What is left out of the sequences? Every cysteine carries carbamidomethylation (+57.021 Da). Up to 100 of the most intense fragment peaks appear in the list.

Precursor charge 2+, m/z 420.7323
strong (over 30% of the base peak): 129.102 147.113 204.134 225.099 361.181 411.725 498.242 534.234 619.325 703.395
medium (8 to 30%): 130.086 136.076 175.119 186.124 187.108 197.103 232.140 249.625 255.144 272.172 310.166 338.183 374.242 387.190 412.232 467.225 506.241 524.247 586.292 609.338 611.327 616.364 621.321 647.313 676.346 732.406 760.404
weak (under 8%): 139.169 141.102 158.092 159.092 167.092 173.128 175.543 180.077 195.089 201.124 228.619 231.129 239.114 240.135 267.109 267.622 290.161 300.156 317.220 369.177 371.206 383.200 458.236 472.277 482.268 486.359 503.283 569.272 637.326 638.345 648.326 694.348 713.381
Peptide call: HSLEGIGK
Confidence: 99%
Modifications: none; Chemical formula: C36H61N11O12; Theoretical neutral mass: 839.4501 Da; Precursor error: -0.1 ppm; Matched intensity: 54%; Cleavages seen: 7 of 7; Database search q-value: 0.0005; Neutral mass: 839.450 Da; Stretches of unproven order: none
Fragment annotation:
- 147.113: y1
- 204.134: y2
- 317.220: y3
- 374.242: y4
- 503.283: y5
- 616.364: y6
- 703.395: y7
- 225.099: b2
- 338.183: b3
- 467.225: b4
- 524.247: b5
- 637.326: b6
- 694.348: b7
- 129.102: y1-18
- 130.086: y1-17
- 186.124: y2-18
- 187.108: y2-17
- 506.241: b5-18
- 619.325: b6-18
- 310.166: b6-18^2+
- 676.346: b7-18
- 197.103: a2
- 609.338: a6
- 411.725: prec-18^2+
- 300.156: int(LEG)
- 387.190: int(SLEG)

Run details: Cleavage enzyme: trypsin. Source instrument: Q Exactive HF.